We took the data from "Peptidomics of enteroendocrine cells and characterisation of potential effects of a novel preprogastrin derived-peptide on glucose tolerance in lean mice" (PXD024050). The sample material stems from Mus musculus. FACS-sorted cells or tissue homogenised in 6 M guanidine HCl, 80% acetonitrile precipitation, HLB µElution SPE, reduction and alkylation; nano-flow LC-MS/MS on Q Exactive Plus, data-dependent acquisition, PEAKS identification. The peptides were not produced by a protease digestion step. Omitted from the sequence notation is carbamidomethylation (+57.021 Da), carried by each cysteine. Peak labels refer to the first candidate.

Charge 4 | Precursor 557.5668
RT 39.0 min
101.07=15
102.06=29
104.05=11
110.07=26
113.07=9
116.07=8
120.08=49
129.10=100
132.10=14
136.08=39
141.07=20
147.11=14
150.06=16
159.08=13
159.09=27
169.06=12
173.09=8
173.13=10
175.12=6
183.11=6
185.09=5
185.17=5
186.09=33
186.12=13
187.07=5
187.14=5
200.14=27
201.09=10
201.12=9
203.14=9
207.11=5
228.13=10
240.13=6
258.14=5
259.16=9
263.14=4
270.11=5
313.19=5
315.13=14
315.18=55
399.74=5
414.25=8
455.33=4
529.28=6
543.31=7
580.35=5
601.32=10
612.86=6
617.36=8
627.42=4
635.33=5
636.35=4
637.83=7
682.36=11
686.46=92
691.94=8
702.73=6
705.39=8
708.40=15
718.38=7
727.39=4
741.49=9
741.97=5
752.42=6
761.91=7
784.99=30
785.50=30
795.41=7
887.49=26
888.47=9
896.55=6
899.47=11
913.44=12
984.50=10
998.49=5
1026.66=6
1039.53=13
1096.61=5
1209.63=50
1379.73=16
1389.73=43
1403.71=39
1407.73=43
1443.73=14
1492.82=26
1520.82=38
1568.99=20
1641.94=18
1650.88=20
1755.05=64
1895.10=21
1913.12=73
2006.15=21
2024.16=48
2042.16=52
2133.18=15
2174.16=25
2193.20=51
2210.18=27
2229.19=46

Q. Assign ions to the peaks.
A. 101.07 [imm(Q)] | 102.06 [imm(E)] | 129.10 [y1-H2O] | 147.11 [y1] | 159.09 [imm(W)] | 169.06 [b2-NH3] | 186.09 [b2] | 313.19 [int(PSK)] | 315.13 [b3] | 627.42 [y11++] | 686.46 [y6] | 691.94 [y12++] | 784.99 [y14++] | 896.55 [y8-NH3] | 1026.66 [y9] | 1568.99 [y14] | 1755.05 [y15] | 1895.10 [y17-H2O] | 1913.12 [y17] | 2024.16 [y18-H2O] | 2042.16 [y18]

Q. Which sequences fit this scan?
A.
1. NAEGTWSVEKVIQVPSKKVK	0.99

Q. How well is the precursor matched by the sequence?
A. Taking 557.5666 as the calculated m/z, the error equals +0.4 ppm.

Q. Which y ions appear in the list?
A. y1, y6, y9, y11, y12, y14, y15, y17 and y18.